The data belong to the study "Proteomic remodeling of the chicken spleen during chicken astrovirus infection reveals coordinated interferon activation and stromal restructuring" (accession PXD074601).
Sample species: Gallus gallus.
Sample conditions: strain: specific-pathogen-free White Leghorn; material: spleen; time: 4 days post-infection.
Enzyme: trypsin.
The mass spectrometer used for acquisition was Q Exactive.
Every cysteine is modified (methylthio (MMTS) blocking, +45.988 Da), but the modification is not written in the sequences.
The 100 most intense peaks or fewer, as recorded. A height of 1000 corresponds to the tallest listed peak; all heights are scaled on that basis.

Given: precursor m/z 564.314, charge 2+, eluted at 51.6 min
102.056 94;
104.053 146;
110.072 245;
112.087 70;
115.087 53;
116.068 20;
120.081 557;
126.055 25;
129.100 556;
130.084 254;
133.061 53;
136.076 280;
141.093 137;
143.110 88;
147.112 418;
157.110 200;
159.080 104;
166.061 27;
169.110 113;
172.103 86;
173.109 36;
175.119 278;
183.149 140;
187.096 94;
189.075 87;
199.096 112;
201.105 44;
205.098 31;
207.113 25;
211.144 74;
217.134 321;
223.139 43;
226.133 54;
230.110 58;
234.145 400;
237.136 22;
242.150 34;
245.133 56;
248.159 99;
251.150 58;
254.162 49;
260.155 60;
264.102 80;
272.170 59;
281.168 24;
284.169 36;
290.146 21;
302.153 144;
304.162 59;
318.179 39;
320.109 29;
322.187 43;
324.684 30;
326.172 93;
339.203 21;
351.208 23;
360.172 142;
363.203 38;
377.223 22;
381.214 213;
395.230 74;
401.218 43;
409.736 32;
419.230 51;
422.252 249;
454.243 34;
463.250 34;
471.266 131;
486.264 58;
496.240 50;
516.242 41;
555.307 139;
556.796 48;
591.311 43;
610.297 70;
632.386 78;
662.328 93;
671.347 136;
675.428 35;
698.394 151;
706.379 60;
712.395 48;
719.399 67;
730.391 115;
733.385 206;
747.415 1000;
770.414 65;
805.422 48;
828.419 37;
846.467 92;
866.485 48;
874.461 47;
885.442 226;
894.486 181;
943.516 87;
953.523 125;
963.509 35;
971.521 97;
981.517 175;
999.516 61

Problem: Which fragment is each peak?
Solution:
R-NH3 immonium 112.087
F immonium 120.081
y_1-NH3 130.084
y_1 147.112
internal-PI-CO 183.149
internal-PI 211.144
y_2 234.145
b_2-NH3 237.136
b_5-H2O^2 251.150
b_2 254.162
b_5^2 260.155
internal-PID 326.172
y_3-H2O 363.203
y_3 381.214
b_4 422.252
y_9^2 486.264
y_4 496.240
p-H2O^2 555.307
y_5-H2O 591.311
b_6 632.386
y_6 706.379
b_7-NH3 730.391
b_7 747.415
a_8 866.485
y_8 874.461
b_8 894.486
a_9 953.523
b_9-H2O 963.509
y_9 971.521
b_9 981.517

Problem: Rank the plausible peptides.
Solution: RPPAPIDFSK
Confidence: confident, 99%
Next best: none found

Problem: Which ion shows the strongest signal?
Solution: The ion observed at m/z 747.415 is b_7. It represents the first 7 residues (RPPAPID), charge 1+.

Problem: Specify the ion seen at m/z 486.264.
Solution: Ion y_9^2 is the peak at m/z 486.264: the last 9 residues (PPAPIDFSK), charge 2+.

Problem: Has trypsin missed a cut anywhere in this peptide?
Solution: No missed cleavages.